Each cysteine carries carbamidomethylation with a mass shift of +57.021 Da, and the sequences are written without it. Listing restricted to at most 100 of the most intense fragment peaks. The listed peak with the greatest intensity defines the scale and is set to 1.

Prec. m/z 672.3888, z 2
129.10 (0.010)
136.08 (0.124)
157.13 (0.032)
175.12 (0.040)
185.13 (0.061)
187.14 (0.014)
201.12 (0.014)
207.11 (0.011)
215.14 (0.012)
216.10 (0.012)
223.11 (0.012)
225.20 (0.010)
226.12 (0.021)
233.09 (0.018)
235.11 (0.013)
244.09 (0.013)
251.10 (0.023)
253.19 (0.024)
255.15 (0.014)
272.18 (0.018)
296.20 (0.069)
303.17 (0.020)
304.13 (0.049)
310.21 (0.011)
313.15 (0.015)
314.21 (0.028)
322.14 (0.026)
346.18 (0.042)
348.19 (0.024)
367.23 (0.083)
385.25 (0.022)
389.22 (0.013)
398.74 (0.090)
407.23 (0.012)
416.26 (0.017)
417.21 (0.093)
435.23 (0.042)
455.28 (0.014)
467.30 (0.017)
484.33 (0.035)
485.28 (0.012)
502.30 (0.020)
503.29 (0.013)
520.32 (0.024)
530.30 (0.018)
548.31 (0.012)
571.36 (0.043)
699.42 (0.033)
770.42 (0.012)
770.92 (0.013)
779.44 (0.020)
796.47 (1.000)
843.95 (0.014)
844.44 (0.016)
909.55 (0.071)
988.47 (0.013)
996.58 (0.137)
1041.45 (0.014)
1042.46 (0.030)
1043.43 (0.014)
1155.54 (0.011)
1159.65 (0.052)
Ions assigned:
136.08 imm Y
157.13 a2
175.12 y1
185.13 b2
201.12 int(SL)
207.11 int(AY-CO)
216.10 int(QS)
223.11 int(YS-CO)
226.12 int(PQ)
233.09 int(YS-H2O)
235.11 int(AY)
251.10 int(YS)
304.13 int(AYS-H2O)
310.21 int(PIV)
313.15 int(PQS)
322.14 int(AYS)
348.19 b3
398.74 y7²⁺
407.23 a4
417.21 b4-H2O
435.23 b4
455.28 y8²⁺
467.30 y4-NH3
484.33 y4
520.32 a5
530.30 b5-H2O
548.31 b5
571.36 y5
699.42 y6
779.44 y7-NH3
796.47 y7
909.55 y8
996.58 y9
1159.65 y10
Candidate: LAYSLPQSPIVR
Confidence: 99%
Calculated mass: 1342.7609 Da | From protein: Glycosylated lysosomal membrane protein (GLMP, Q8WWB7) | Neutral mass: 1342.763 Da | Order not fixed by the main ion series: L1-A2, P9-V11

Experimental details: The sample is from Homo sapiens. Fragmentation | HCD.